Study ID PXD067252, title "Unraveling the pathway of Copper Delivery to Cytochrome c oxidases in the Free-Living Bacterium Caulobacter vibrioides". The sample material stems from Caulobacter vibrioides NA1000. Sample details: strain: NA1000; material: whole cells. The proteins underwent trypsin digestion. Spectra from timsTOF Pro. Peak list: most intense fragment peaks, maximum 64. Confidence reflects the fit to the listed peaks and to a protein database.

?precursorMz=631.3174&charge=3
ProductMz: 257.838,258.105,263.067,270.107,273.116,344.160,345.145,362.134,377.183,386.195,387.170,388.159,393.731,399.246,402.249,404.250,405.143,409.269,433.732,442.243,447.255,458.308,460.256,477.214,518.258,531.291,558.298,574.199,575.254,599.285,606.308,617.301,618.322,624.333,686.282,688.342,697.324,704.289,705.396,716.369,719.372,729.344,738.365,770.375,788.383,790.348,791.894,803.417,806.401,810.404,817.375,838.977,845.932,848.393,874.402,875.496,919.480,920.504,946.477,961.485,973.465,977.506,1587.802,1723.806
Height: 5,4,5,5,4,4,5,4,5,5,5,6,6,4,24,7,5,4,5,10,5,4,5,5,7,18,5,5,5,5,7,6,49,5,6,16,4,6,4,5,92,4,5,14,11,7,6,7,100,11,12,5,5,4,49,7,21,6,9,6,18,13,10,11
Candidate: IAVDM[Oxidation]AAEGVISTSEAVGR
Confidence in the match: 0.99
Elemental formula: C78H134N22O30S
From protein: Pyruvate, phosphate dikinase (CCNA_01538, A0A0H3C7L8)
Species: Caulobacter vibrioides
Matched peaks: 402.249 -> y4+, 405.143 -> int. DM[Oxidation]AA, 531.291 -> y5+, 599.285 -> b6-H2O+, 617.301 -> b6+, 618.322 -> y6+, 688.342 -> b7+, 719.372 -> y7+, 738.365 -> y15-H2O++, 788.383 -> y8-H2O+, 806.401 -> y8+, 810.404 -> b9-CH4SO+, 817.375 -> b8+, 874.402 -> b9+, 919.480 -> y9+, 946.477 -> parent++, 973.465 -> b10+